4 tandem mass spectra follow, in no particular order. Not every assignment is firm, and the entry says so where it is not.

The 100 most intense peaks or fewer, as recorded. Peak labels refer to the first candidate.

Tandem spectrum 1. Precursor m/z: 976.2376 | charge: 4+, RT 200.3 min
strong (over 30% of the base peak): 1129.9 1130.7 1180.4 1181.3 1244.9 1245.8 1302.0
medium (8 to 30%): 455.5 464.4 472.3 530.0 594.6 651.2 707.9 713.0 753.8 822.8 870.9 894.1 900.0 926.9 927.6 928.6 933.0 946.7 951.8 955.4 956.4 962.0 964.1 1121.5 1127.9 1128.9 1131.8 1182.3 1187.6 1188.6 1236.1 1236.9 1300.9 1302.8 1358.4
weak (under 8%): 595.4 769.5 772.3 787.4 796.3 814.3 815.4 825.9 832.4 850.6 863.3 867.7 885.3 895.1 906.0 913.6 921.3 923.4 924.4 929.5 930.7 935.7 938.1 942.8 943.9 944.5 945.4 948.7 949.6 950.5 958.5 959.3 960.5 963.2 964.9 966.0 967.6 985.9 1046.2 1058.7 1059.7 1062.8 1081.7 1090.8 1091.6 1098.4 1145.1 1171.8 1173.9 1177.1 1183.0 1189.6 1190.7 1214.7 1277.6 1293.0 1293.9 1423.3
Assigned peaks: 1129.9 = y17^2, 1180.4 = y18^2, 1244.9 = y19^2, 472.3 = b2, 927.6 = b7, 1058.7 = b8, 1187.6 = b9, 594.6 = b9^2, 1300.9 = b10 or y20^2, 928.6 = b7 13C
Suggested sequence: (tmt)-NQPGSTLMEILETPATEQQELEHTK(tmt)DMESR picked at isotope +1
Confidence: more likely than not, 75%
Also possible: (tmt)-NQPGSTLMEILETPATEQ(deam)QELEHTK(tmt)DMESR - less likely, 5%; (tmt)-NQPGSTLMEILETPATEQQ(deam)ELEHTK(tmt)DMESR - less likely, 5%; anything else - less likely, 15%

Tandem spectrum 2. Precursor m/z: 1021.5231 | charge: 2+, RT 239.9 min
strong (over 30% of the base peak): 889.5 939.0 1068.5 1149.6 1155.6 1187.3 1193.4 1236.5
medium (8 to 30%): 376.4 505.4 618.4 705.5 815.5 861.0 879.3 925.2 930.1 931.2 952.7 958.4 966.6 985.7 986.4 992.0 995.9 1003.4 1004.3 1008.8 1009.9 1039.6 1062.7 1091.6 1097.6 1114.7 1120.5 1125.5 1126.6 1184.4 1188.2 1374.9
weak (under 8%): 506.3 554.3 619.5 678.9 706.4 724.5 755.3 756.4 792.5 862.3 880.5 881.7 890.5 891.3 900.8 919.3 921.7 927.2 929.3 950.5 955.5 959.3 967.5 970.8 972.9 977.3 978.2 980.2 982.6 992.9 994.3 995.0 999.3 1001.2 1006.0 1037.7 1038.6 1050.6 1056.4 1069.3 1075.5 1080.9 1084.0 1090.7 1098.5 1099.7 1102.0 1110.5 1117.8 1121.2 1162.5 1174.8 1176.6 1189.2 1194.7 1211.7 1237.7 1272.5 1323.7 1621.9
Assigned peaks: 554.3 = b4, 724.5 = b6, 952.7 = b8, 1110.5 = b10, 1211.7 = b11, 1374.9 = b12, 1621.9 = b14
Suggested sequence: (tmt)-GPAVGIDLGTTYSC(cam)VGVF
Confidence: more likely than not, 80%
Also possible: anything else - less likely, 20%

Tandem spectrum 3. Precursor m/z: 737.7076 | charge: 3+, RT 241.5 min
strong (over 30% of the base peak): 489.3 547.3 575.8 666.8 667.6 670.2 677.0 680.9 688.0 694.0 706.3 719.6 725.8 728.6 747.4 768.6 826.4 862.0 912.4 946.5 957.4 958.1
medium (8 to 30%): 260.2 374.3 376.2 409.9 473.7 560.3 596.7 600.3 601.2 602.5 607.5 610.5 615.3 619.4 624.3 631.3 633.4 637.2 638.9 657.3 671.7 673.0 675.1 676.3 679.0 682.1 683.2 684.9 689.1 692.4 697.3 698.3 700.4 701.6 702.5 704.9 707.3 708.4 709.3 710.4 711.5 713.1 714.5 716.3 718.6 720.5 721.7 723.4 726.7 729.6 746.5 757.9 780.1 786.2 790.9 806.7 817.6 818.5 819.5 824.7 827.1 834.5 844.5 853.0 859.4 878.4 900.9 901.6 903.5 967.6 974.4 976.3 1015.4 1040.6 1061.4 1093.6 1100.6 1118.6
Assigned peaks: 260.2 = y2, 489.3 = y4, 560.3 = y5, 631.3 = y6, 746.5 = y7, 859.4 = y8, 974.4 = y9, 1061.4 = y10, 1118.6 = y11, 600.3 = b4, 747.4 = b5, 818.5 = b6, 946.5 = b7, 1093.6 = b8, 575.8 = b9^2, 619.4 = b10^2, 677.0 = b11^2, 790.9 = b13^2, 826.4 = b14^2, 862.0 = b15^2, 912.4 = b16^2, 1040.6 = b18^2, 819.5 = b6 13C
Suggested sequence: (tmt)-EVAAFAQFGSDLDAATQQL
Confidence: highly likely, 90%

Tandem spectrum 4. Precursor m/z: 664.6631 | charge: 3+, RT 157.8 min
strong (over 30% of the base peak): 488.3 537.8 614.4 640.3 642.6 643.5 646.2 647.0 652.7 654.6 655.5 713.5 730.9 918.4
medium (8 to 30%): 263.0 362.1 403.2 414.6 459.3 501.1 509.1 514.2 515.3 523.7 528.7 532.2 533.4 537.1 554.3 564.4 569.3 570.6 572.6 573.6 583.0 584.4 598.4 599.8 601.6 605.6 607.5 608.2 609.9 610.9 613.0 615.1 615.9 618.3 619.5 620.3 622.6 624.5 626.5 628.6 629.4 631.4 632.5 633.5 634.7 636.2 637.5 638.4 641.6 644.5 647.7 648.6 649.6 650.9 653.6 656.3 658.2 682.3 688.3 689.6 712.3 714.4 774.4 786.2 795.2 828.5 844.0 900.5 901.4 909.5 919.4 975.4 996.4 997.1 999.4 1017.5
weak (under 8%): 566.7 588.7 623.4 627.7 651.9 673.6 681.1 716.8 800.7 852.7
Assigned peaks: 403.2 = y3, 532.2 = y4, 631.4 = y5, 688.3 = y6, 918.4 = y8, 1017.5 = y9, 583.0 = y10^2, 640.3 = y11^2, 614.4 = b4, 713.5 = b5, 828.5 = b6, 975.4 = b7, 537.8 = b8^2, 652.7 = b10^2, 730.9 = b12^2, 852.7 = b14^2, 909.5 = b15^2, 514.2 = y4-18, 533.4 = y4 13C, 714.4 = b5 13C, 919.4 = y8 13C
Suggested sequence: (tmt)-EAALVDM(ox)VN(deam)DGVEDLR
Confidence: highly likely, 95%

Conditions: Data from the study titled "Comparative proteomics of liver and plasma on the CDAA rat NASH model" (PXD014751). Organism of origin: Rattus norvegicus. The sample: strain: Han Wistar (RjHan:WI); time: 12 weeks on diet; diet: CDAA and CSAA animals mixed in one TMT plex. The protease used was trypsin. How were the spectra acquired? On Orbitrap Fusion Lumos, using CID. Low-resolution MS/MS; allow 0.5 m/z on fragment masses.